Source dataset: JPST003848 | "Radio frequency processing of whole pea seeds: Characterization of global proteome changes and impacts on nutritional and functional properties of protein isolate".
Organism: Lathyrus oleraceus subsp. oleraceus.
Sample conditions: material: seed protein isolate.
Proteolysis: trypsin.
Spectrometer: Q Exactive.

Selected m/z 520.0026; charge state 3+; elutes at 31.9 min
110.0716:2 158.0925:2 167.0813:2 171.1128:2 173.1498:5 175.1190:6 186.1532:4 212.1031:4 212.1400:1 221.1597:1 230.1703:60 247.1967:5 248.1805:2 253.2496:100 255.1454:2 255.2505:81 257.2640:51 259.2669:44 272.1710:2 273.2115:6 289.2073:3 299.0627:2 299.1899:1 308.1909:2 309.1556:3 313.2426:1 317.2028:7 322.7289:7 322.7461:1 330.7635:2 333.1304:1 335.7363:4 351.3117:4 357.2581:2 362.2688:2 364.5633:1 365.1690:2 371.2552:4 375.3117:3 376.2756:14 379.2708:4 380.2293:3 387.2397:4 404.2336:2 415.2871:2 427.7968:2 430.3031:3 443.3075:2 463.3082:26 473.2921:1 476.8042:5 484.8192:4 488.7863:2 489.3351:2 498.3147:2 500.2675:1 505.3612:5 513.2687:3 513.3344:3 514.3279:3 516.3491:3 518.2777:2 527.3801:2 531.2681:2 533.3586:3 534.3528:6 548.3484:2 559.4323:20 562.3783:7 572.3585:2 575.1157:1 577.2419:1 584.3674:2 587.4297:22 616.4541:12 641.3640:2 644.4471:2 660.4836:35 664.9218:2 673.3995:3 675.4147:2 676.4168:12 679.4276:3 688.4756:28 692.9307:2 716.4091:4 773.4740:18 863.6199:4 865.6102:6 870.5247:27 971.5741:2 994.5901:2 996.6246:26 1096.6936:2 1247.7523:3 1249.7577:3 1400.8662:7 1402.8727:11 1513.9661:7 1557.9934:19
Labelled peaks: {"cleaved tag": 230.17, "int. PPN": 309.16, "b2-18^2+": 335.74, "y1": 376.28, "y5^2+": 387.24, "y2": 463.31, "prec-17^3+": 514.33, "b6^2+": 548.35, "a1": 559.43, "y3": 562.38, "b1": 587.43, "a2": 660.48, "y4": 676.42, "b2": 688.48, "y5": 773.47, "y6": 870.52, "y7": 971.57, "b5": 996.62, "prec": 1557.99}
Putative peptide: [TMT6plex]-K[TMT6plex]TPPNVSK[TMT6plex]
Probability: 99%
Modified residues: a TMT 6/10/11-plex tag on the N-terminus, a TMT 6/10/11-plex tag on K1 and a TMT 6/10/11-plex tag on K8
Elemental formula: C62[13C]12H127N14[15N]3O18
Theoretical neutral mass: 1556.9859 Da
Precursor mass error: +0.1 ppm
Explained intensity: 40%
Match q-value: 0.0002
Residues whose order the peaks leave open: none